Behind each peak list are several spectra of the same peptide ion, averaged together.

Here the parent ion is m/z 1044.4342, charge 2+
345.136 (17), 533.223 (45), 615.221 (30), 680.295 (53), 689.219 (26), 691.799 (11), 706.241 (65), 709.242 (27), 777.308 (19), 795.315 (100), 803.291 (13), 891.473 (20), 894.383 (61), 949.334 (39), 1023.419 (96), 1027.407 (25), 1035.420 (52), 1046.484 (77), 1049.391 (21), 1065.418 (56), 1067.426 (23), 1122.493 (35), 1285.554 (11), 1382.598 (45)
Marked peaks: b4 345.136, y4 533.223, y5 680.295, b7-NH3 689.219, y11²⁺ 691.799, b7 706.241, y6-H2O 777.308, y6 795.315, b8 803.291, y7 894.383, b9-NH3 949.334, y8 1023.419, prec-H2O²⁺ 1035.420, b10 1065.418, y9 1122.493, y10 1285.554, y11 1382.598
Hits: {"DGTASC(cam)NPYVEVDFDDQR": "secure, 99%"}
Molecular formula: C86H126N24O35S | Share of listed intensity explained: 77%

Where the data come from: The sample derives from Zea mays. These are CID spectra.